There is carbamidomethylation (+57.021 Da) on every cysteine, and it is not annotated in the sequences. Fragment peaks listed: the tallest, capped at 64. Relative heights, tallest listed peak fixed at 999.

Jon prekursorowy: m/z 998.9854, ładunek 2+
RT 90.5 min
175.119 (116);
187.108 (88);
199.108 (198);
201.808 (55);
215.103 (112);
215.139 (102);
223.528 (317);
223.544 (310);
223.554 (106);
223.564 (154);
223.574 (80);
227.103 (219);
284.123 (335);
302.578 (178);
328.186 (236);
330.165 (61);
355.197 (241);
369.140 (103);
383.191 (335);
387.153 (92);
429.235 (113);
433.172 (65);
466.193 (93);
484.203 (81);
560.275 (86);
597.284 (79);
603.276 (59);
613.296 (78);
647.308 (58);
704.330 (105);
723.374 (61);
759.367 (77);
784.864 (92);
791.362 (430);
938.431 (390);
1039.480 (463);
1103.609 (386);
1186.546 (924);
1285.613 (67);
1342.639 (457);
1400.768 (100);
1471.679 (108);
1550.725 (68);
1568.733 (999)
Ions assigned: 175.119 -> y1 +R; 560.275 -> y6; 647.308 -> y7 +S; 704.330 -> y8 +G; 791.362 -> y9 +S; 938.431 -> y10 +F; 1039.480 -> y11 +T; 1186.546 -> y12 +F; 1285.613 -> y13 +V; 1342.639 -> y14 +G; 1471.679 -> y15 +E; 1568.733 -> y16 +P; 784.864 -> y16(2+); 215.103 -> b2 +VD; 328.186 -> b3 +L; 429.235 -> b4 +T; 1550.725 -> y16-H2O; 187.108 -> a2; 199.108 -> int. TP; 215.139 -> int. LT; 227.103 -> int. PE; 284.123 -> int. PEG; 330.165 -> int. DLT; 383.191 -> int. PEGV
Putative IDs:
1. VDLTPEGVFTFSGSAGAADR (prob. 0.99)
Elemental formula: C87H133N23O31 | Calculated monoisotopic mass: 1995.9538 Da | Organism: Cajanus cajan

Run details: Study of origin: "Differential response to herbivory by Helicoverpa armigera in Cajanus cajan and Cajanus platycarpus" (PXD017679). Sample organism: Cajanus cajan. Experimental condition: material: leaf. The proteins were cleaved with trypsin. Run on Q Exactive HF.